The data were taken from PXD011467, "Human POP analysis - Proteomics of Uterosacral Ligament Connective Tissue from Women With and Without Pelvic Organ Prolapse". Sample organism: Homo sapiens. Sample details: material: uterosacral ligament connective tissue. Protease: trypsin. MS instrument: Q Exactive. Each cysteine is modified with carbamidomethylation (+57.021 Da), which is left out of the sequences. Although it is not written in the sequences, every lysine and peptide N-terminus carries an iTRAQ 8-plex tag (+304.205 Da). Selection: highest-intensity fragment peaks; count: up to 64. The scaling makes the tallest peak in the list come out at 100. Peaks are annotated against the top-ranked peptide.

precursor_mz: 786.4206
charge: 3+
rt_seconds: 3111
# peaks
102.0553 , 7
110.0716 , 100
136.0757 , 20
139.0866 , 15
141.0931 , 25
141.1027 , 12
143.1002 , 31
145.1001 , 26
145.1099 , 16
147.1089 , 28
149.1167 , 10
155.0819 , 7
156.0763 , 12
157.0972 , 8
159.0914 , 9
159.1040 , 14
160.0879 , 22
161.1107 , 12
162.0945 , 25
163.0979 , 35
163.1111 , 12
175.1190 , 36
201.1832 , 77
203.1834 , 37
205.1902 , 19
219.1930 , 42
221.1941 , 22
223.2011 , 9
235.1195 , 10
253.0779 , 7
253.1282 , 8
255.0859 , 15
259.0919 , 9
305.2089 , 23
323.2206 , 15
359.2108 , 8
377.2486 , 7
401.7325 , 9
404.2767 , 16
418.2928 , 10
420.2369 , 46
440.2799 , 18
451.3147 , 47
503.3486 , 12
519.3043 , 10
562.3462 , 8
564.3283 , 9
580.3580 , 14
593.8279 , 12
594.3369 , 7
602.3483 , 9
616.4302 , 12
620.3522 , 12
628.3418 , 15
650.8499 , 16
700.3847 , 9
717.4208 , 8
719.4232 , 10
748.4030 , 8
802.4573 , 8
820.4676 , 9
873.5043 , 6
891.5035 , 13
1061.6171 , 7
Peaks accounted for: 102.0553 = imm E, 110.0716 = imm H, 305.2089 = cleaved tag, 359.2108 = y3²⁺, 420.2369 = b1, 451.3147 = y1, 519.3043 = b2, 562.3462 = y2-H2O, 580.3580 = y2, 602.3483 = b3-H2O, 620.3522 = b3, 700.3847 = y3-NH3, 717.4208 = y3, 719.4232 = b4, 802.4573 = b5-H2O, 820.4676 = b5, 891.5035 = b6, 1061.6171 = b8
Best hit: DVTVTAIGIGDM[+15.9949]FHEK
Estimated confidence: 0.99
Other possibilities: nothing close
PTMs: oxidation on M12 | Theoretical neutral mass: 2356.2558 Da | Error: -6.7 ppm | Cleavages seen: 10 of 15 | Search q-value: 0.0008 | Observed mass: 2356.240 Da | Stretches of unproven order: I7-G8, I9-F13